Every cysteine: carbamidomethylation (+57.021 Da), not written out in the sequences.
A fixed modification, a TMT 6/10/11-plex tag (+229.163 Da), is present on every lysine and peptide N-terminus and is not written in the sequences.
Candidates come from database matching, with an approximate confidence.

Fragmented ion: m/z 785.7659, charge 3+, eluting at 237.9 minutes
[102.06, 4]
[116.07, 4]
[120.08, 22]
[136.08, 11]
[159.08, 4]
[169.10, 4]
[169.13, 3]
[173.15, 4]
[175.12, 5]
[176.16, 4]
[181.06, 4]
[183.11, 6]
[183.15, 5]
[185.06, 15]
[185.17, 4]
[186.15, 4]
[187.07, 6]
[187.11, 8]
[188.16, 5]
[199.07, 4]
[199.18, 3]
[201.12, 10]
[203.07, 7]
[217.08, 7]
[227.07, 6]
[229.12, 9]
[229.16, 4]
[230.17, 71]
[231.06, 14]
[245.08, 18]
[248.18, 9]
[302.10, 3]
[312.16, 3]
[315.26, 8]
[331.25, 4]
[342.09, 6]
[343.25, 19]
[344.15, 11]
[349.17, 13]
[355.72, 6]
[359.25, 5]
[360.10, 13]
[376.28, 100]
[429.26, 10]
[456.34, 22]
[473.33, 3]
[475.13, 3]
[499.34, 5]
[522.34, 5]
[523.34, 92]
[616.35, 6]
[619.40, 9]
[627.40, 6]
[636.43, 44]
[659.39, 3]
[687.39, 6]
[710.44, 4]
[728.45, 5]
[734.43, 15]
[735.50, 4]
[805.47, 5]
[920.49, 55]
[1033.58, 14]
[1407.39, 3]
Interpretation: LLYDADILDDEDVLFK
Estimated confidence: 0.99
Modifications: only the fixed ones
Calculated monoisotopic mass: 2354.2663 Da
Precursor error: +4.1 ppm
Residues the ladder does not order: L8-D12
Fragment annotation:
102.06 → imm(E)
120.08 → imm(F)
136.08 → imm(Y)
159.08 → int DA-CO
187.07 → int DA
201.12 → int DI-CO
203.07 → int DD-CO
217.08 → int DE-CO
227.07 → int DE-H2O
229.12 → int DI
230.17 → intact tag
231.06 → int DD
245.08 → int DE
302.10 → int DAD
315.26 → a1
342.09 → int DDE-H2O
343.25 → b1
344.15 → int LDD
359.25 → y1-NH3
360.10 → int DDE
376.28 → y1
456.34 → b2
475.13 → int DDED
523.34 → y2
619.40 → b3
636.43 → y3
734.43 → b4
735.50 → y4
805.47 → b5
920.49 → b6
1033.58 → b7

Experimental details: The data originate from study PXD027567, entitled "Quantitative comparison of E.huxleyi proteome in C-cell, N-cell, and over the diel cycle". The sample was taken from Emiliania huxleyi. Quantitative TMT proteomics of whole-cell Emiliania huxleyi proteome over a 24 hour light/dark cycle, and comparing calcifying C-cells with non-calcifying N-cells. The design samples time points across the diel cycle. Peptides were produced with trypsin as the protease. Fragmentation by HCD; spectra measured on Q Exactive HF.